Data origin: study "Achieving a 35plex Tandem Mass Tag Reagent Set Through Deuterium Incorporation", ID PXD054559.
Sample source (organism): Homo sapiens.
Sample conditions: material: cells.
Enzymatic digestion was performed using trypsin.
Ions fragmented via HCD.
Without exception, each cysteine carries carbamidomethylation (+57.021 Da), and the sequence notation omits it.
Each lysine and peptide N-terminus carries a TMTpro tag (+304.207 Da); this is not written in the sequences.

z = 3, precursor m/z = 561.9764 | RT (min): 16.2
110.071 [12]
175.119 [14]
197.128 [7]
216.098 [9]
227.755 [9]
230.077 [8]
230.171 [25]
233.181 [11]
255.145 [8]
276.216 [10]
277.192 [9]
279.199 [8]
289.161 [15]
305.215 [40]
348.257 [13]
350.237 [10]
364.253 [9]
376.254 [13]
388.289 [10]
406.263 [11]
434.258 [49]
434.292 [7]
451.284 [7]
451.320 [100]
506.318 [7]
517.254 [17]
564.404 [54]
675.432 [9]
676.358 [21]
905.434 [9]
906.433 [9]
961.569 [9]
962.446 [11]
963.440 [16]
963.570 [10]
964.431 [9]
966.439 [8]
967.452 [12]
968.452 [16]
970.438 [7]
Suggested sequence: EQNNDSQLK (confidence 98%)
Modifications: only the fixed ones; Elemental formula: C58[13C]14H120N16[15N]4O25; Protein's organism: Homo sapiens; Measured neutral mass: 1682.907 Da; Residues whose order the peaks leave open: Q2-N3, N4-D5, S6-Q7
Annotated peaks: internal SQ 216.098, internal ND 230.077, cleaved tag 305.215, a1 406.263, b1 434.258, y1-NH3 434.292, y1 451.320, y2 564.404, y3-NH3 675.432, b3 676.358, b5 905.434, b5 13C 906.433